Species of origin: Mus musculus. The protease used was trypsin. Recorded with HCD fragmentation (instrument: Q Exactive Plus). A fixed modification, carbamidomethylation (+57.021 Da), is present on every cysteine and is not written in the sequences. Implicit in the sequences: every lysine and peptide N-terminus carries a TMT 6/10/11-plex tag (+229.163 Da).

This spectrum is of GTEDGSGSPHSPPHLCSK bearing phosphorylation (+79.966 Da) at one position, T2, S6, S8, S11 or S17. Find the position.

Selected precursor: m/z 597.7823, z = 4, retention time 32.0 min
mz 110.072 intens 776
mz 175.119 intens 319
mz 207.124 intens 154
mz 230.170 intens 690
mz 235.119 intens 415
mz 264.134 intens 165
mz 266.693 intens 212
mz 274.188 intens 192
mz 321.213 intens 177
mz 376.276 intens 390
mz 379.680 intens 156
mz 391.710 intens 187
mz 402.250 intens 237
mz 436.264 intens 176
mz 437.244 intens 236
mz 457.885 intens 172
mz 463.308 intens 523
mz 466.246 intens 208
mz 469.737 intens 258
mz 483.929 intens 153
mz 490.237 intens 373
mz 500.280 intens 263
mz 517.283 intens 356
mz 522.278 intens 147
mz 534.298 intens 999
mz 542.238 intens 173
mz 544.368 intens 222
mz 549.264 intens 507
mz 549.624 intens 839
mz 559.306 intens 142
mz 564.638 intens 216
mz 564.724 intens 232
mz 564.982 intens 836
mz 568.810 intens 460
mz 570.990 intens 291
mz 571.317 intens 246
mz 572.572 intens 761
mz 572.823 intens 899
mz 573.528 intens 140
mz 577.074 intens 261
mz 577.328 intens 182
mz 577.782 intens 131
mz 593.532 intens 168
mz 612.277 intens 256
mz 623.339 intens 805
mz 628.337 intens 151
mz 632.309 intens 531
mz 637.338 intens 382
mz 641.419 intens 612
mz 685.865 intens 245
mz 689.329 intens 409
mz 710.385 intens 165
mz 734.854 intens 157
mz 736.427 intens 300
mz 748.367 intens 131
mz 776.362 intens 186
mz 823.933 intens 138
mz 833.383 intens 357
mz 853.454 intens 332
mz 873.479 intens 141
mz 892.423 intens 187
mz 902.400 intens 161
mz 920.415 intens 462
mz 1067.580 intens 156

The modification lies on S11, hence GTEDGSGSPHS[Phospho]PPHLCSK. The observation of y9+++ at 457.885, y10+++ at 490.237 and b8+ at 920.415 is consistent with S11 and inconsistent with S8. The modification must be on S11, not on S6, to fit y10+++ at 490.237, b7+ at 833.383 and b8+ at 920.415. What is seen for y2+ at 463.308, y7++ at 534.298 and y3+ at 623.339 fits S11 and does not fit S17.

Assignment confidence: high, 99%
Labelled peaks:
y7++	534.298
y3+	623.339
immonium H	110.072
intact tag	230.170
b4+	632.309
y2+	463.308
b8+	920.415
y8-H3PO4++	568.810
internal PH	235.119
b5+	689.329
y1+	376.276
y9-H3PO4++	637.338
y10+++	490.237
b7+	833.383
b3+	517.283
y4+	736.427
b11-H3PO4++	612.277
y10-H3PO4++	685.865
y5++	437.244
a8+	892.423
b6+	776.362
y9+++	457.885
b8-H2O+	902.400
y10++	734.854
y7+	1067.580
internal PH-CO	207.124
y5+	873.479
a6+	748.367